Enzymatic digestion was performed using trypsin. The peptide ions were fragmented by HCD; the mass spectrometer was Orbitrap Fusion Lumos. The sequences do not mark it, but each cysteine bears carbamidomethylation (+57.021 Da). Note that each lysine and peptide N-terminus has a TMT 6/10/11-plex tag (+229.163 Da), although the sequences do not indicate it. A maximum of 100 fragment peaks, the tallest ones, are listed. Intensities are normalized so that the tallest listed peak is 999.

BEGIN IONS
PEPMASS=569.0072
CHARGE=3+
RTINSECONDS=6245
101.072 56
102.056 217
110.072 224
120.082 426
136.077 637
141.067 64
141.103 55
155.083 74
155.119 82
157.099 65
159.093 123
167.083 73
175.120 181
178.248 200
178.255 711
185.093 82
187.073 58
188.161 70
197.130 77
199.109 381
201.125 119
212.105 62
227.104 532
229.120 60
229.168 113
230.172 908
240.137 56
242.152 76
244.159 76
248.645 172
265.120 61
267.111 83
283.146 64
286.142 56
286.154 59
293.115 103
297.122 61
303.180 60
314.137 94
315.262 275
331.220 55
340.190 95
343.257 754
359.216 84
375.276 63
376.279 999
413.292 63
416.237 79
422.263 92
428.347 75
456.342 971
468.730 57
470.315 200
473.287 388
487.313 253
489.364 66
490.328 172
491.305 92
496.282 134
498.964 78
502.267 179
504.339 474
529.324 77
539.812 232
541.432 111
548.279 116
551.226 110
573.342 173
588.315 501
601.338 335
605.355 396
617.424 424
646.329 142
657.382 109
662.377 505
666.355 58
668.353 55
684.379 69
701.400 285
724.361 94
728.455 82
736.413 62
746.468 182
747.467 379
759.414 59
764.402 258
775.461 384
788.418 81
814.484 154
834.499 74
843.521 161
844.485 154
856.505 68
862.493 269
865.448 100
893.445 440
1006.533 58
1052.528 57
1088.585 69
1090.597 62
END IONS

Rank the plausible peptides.
IFDGLSPELQK - firm, 99%

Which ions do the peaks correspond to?
376.279 (y1) | 230.172 (intact tag) | 343.257 (b1) | 662.377 (b4) | 504.339 (y2) | 120.082 (immonium F) | 617.424 (y3) | 605.355 (b3) | 775.461 (b5) | 747.467 (a5) | 315.262 (a1) | 862.493 (b6) | 487.313 (y2-NH3) | 102.056 (immonium E) | 746.468 (y4) | 490.328 (b2) | 843.521 (y5) | 844.485 (b6-H2O) | 340.190 (internal PEL) | 314.137 (internal SPE) | 422.263 (y5(2+)) | 728.455 (y4-H2O) | 244.159 (y2-NH3(2+)) | 834.499 (a6) | 1088.585 (b8) | 101.072 (immonium Q) | 286.142 (internal DGL)
Likely also present: SEGVYELIDGLQR, charge 3, m/z 569.98; its peaks: 175.120 (y1) | 303.180 (y2) | 473.287 (y4) | 588.315 (y5) | 701.400 (y6) | 814.484 (y7)